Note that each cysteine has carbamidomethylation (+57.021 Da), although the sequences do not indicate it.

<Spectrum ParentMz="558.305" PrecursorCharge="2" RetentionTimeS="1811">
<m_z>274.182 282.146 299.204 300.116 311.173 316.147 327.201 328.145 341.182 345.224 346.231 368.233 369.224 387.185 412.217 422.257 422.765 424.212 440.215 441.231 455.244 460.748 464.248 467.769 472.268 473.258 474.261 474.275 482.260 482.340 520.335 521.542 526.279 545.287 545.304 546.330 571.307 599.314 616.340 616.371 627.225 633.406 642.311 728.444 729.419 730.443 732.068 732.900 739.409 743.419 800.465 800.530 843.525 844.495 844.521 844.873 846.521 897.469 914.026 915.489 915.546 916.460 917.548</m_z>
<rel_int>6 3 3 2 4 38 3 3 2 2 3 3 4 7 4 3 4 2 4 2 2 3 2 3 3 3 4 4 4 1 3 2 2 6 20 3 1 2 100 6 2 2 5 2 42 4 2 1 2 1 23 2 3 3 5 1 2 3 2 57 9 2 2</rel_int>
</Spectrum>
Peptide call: SIDAIAAEAVR
How sure: confident
Modified residues: none; Calculated monoisotopic mass: 1114.5982 Da; Bond coverage: 7 of 10; Protein: tRNA N6-adenosine threonylcarbamoyltransferase (tsaD, Q9ABZ9); Species: Caulobacter vibrioides; Precursor neutral mass: 1114.595 Da; Stretches of unproven order: S1-I2, A9-R11
Peak labels: 345.224 y3; 474.261 y4; 545.304 y5; 616.340 y6; 729.419 y7; 800.465 y8; 915.489 y9; 316.147 b3; 387.185 b4; 571.307 b6; 599.314 y6-NH3; 897.469 y9-H2O; 482.260 b5-H2O; 327.201 int(AIAA)

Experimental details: The biological source of the sample is Caulobacter vibrioides NA1000. The sample: strain: NA1000; medium: PYE. Peptides were produced with trypsin as the protease. Tandem mass spectra were obtained on timsTOF Pro.